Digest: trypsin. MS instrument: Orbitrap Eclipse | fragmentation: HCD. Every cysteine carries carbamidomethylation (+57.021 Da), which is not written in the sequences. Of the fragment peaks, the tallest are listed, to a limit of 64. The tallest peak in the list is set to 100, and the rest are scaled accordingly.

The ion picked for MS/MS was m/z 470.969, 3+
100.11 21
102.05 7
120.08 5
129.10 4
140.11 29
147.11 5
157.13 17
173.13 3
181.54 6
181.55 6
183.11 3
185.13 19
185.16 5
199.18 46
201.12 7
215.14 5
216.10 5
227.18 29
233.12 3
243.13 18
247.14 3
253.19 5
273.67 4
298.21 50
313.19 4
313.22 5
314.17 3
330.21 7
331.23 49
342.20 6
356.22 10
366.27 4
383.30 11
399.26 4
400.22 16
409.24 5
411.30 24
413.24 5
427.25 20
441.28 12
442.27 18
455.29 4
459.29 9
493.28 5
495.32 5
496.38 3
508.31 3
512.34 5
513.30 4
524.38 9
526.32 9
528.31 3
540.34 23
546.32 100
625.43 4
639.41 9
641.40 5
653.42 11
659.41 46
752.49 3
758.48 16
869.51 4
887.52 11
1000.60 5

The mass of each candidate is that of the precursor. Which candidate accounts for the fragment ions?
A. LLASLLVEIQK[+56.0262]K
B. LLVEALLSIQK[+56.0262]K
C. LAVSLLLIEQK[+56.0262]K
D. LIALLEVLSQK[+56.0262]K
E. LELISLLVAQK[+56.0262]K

D fits best.

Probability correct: 0.90
Fragment assignments: 147.11 [y1 +K], 331.23 [y2 +K[+56.0262]], 459.29 [y3 +Q], 546.32 [y4 +S], 273.67 [y4^2+], 659.41 [y5 +L], 330.21 [y5^2+], 758.48 [y6 +V], 887.52 [y7 +E], 1000.60 [y8 +L], 227.18 [b2 +LI], 298.21 [b3 +A], 411.30 [b4 +L], 524.38 [b5 +L], 653.42 [b6 +E], 752.49 [b7 +V], 129.10 [y1-18], 313.22 [y2-18], 441.28 [y3-18], 442.27 [y3-17], 528.31 [y4-18], 641.40 [y5-18], 869.51 [y7-18], 199.18 [a2], 383.30 [a4], 496.38 [a5], 625.43 [a6], 157.13 [internal IA-28], 173.13 [internal LS-28], 183.11 [internal LS-18], 185.13 [internal IA], 201.12 [internal LS], 215.14 [internal LE-28], 216.10 [internal SQ], 243.13 [internal LE], 313.19 [internal QK[+56.0262]], 342.20 [internal LEV], 356.22 [internal LLE], 400.22 [internal SQK[+56.0262]], 427.25 [internal ALLE], 455.29 [internal LLEV], 513.30 [internal LSQK[+56.0262]], 102.05 [immonium E]